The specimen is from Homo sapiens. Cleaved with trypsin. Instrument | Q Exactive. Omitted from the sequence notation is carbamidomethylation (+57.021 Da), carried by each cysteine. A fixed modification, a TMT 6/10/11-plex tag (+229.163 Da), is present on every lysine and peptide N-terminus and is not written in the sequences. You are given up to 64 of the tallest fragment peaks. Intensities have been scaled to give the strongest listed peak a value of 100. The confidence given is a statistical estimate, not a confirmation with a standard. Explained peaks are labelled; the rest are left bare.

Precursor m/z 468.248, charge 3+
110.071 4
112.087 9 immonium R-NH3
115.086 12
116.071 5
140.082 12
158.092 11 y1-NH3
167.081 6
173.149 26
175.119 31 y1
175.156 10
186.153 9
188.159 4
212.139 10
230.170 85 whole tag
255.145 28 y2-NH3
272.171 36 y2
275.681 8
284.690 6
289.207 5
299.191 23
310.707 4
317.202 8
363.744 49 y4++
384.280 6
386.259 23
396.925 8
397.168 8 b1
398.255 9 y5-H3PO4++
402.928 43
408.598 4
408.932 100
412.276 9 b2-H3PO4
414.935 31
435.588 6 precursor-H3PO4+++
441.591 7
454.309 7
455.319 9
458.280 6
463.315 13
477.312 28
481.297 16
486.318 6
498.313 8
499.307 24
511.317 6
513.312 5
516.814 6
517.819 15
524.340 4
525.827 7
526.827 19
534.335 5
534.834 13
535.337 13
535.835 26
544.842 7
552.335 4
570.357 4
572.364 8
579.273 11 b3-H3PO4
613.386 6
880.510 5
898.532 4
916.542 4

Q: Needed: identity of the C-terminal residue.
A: R = arginine.

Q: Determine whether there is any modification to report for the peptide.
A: Yep: phosphorylation on S1 and phosphorylation on S3.

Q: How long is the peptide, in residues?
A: 7 residues in total.

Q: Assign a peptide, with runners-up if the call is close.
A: S[Phospho]LS[Phospho]PKPR
Estimated confidence: 0.99

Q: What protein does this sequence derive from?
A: Serine/threonine-protein kinase PRP4 homolog (PRP4K, Q13523), residues 354 to 360.

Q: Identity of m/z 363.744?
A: That's y4++ at m/z 363.744, in other words the last 4 residues (PKPR), charge 2+.

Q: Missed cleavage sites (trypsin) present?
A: No.

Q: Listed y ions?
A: y1, y2 and y4.